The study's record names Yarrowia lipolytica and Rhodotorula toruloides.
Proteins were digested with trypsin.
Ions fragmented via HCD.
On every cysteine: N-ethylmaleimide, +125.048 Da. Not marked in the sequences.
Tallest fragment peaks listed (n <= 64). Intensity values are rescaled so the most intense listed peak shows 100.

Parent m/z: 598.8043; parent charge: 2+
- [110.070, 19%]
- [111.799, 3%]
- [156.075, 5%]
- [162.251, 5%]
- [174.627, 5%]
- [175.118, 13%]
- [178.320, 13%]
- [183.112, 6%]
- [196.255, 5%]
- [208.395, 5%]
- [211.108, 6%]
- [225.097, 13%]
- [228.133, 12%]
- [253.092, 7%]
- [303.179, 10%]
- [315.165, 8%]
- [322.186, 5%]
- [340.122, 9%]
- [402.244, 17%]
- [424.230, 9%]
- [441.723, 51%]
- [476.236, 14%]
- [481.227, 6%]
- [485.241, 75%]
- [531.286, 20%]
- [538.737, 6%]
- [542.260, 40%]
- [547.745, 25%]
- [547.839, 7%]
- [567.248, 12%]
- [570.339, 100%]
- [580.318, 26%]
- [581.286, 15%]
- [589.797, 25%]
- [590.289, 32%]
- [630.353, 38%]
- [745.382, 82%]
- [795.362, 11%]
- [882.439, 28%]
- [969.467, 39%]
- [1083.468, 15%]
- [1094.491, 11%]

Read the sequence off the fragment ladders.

Charge 2+ and m/z 598.8043 put the neutral mass of the precursor at 1195.594 Da.

Reading the y ions from the C-terminus, with water plus a proton (19.018) as the start:
y1 175.118: +156.100 = R
y2 303.179: +128.061 = Q
y3 402.244: +99.065 = V
y4 531.286: +129.042 = E
y5 630.353: +99.067 = V
y6 745.382: +115.029 = D
y7 882.439: +137.057 = H
y8 969.467: +87.028 = S
Last y ion to MH+: 227.13 = a gap, perhaps A + R, or L/I + N, or Q + V

Beginning at a proton (1.007), read the b ions from the N-terminus:
b2 228.133: +227.126 = a gap, perhaps A + R, or L/I + N, or Q + V
b3 315.165: +87.032 = S
b5 567.248: +252.083 = a gap, perhaps D + H
b7 795.362: +228.114 = a gap, perhaps D + L/I, or E + V
Delta (MH+ - H2O - last b): 383.23 = a gap that this step does not resolve

The steps fix [227.126 Da]SHDVEVQR, where a mass stands for residues that they leave open.

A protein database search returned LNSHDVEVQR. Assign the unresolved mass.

The gap of 227.126 is LN, calculated 227.127.
Total: 1195.595 Da calculated, 1195.594 Da from the precursor.

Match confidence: 0.99
What each peak is:
mz,ion
745.382,y6
485.241,y8++
441.723,y7++
542.260,y9++
969.467,y8
630.353,y5
590.289,prec-NH3++
882.439,y7
589.797,prec-H2O++
531.286,y4
110.070,immonium H
402.244,y3
476.236,y8-H2O++
225.097,internal-SH
175.118,y1
228.133,b2
567.248,b5
795.362,b7
303.179,y2
340.122,internal-SHD
315.165,b3
253.092,internal-HD
211.108,b2-NH3